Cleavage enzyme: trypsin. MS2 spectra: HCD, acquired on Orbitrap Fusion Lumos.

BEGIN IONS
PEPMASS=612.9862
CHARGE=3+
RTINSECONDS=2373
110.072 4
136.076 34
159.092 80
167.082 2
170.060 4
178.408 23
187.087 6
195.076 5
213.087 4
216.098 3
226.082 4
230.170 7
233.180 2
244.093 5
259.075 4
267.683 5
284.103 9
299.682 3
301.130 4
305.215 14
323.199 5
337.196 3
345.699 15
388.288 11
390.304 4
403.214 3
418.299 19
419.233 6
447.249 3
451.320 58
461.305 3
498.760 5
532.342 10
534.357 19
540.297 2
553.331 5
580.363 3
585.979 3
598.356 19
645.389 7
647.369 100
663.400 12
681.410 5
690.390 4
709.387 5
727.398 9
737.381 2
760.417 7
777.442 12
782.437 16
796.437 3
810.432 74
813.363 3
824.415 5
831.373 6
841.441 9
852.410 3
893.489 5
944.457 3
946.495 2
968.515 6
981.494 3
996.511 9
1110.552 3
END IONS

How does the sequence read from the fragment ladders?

Precursor neutral mass is 1835.937 Da (m/z 612.9862, charge state 3+).

y ladder, starting at 19.018 for water plus a proton, read from the C-terminus:
y1 451.320: +432.302 = K(+304.21)
y2 598.356: +147.036 = M(+15.99)
y3 727.398: +129.042 = E
y4 841.441: +114.043 = N
Last y ion to MH+: 995.50 = an unresolved gap

We read the b series from the N-terminus, starting from a proton (1.007):
b1 418.299: +417.292 = L/I with the terminal +304.21
b2 532.342: +114.043 = N
b3 647.369: +115.027 = D
b4 810.432: +163.063 = Y
b5 996.511: +186.079 = W
b6 1110.552: +114.041 = N
Subtract the last b ion from the whole peptide (MH+, less water): 708.38 = an unresolved gap

The matching sequence is [TMTpro]-LNDYWNEM[Oxidation]K[TMTpro], which has a calculated mass of 1835.937 Da. The steps do not tell L from I, so the letters chosen there are not shown by the ladders.

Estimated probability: 99%
Peak annotations:
ion	m/z
y1	451.32
y2	598.36
y2++	299.68
y3	727.40
y4	841.44
b1	418.30
b2	532.34
b3	647.37
b4	810.43
b5	996.51
b6	1110.55
y2-CH4SO	534.36
y2-CH4SO++	267.68
y3-CH4SO	663.40
y3-H2O	709.39
y4-CH4SO	777.44
y4-NH3	824.42
a1	390.30
a4	782.44
a5	968.52
int. NE-CO	216.10
int. NE-H2O	226.08
int. NE	244.09
int. WN	301.13
imm Y	136.08
imm W	159.09
tag ion	305.22